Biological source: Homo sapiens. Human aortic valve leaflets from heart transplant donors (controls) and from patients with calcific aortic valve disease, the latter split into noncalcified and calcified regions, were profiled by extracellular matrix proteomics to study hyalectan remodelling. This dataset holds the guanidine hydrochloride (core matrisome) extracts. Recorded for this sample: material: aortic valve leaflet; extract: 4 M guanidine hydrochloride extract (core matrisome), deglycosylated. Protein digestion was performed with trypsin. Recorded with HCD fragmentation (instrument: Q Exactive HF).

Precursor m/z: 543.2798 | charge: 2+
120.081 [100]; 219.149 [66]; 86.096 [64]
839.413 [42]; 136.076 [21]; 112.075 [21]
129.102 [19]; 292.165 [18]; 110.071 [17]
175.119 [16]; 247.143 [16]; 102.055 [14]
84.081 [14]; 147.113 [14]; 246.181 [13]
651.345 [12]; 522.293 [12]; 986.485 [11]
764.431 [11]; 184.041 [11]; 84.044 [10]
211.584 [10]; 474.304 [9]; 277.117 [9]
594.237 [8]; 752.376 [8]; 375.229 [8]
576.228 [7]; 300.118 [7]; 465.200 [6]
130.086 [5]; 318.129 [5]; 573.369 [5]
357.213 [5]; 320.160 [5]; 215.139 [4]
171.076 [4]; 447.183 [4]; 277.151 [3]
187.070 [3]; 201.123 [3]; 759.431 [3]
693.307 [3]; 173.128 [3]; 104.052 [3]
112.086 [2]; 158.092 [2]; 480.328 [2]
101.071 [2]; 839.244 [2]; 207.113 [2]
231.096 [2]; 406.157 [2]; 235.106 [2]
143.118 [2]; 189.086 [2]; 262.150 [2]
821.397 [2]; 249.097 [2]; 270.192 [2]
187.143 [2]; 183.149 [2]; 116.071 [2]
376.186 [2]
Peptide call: VFSTEFEVK
Estimated probability: 99%
Molecular formula: C51H76N10O16
Calculated mass: 1084.5441 Da
Bonds covered: 8 of 8
Protein match: Complement C3 (C3, P01024)
Position in protein: 217-225
Taxon: Homo sapiens
Neutral mass: 1084.545 Da
Termini: one end was not made by the enzyme
Order taken from the database: none
Peak identities: 84.044 immonium E-H2O | 84.081 immonium K-NH3 | 102.055 immonium E | 120.081 immonium F | 129.102 y(1)-H2O+ | 130.086 y(1)-NH3+ | 147.113 y(1)+ | 171.076 ST-H2O internal | 189.086 ST internal | 207.113 FS-CO internal | 219.149 a(2)+ | 231.096 TE internal | 235.106 FS internal | 246.181 y(2)+ | 247.143 b(2)+ | 277.117 EF internal | 300.118 STE-H2O internal | 318.129 STE internal | 357.213 y(3)-H2O+ | 375.229 y(3)+ | 376.186 FEV internal | 465.200 FSTE internal | 522.293 y(4)+ | 651.345 y(5)+ | 752.376 y(6)+ | 821.397 y(7)-H2O+ | 839.413 y(7)+ | 986.485 y(8)+